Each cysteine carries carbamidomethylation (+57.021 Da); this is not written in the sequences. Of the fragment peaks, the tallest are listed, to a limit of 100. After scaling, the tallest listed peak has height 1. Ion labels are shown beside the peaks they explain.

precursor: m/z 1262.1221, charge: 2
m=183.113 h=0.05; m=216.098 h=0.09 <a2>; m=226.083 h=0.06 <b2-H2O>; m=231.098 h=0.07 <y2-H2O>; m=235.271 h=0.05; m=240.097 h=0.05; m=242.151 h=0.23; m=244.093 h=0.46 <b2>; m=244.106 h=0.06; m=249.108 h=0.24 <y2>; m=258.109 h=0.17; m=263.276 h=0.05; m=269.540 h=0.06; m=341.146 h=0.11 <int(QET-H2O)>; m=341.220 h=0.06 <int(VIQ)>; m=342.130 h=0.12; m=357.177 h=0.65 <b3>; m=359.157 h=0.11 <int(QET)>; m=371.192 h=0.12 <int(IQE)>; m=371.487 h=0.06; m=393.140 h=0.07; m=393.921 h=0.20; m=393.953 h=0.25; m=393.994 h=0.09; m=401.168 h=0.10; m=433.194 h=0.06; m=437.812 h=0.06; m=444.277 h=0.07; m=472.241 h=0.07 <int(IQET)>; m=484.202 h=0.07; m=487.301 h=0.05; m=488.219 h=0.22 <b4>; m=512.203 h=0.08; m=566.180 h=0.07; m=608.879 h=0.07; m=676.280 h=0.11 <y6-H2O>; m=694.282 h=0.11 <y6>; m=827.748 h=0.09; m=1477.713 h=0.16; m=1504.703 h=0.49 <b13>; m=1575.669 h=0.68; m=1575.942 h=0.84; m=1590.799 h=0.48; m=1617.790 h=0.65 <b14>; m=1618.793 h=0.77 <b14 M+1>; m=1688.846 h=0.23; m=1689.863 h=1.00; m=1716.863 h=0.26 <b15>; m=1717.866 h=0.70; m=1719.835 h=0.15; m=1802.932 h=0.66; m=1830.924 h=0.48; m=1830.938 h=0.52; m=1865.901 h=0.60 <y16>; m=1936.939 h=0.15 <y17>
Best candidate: NEIMVAPDRDYSLIVIQETSTE
How sure: fairly high
Competing matches: n/a
Modified residues: none
Molecular formula: C108H175N27O40S
Theoretical neutral mass: 2522.2210 Da
Matched intensity: 40%
Bonds covered: 10 of 21
Taxon: Schistosoma mansoni
Precursor neutral mass: 2522.230 Da
Order not fixed by the main ion series: N1-E2, P7-L13, Q17-S20, T21-E22

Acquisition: The sample under study is from Schistosoma mansoni. Conditions of this sample: material: esophageal fragment; time: adult, 45 days after mouse infection. Cleavage enzyme: trypsin.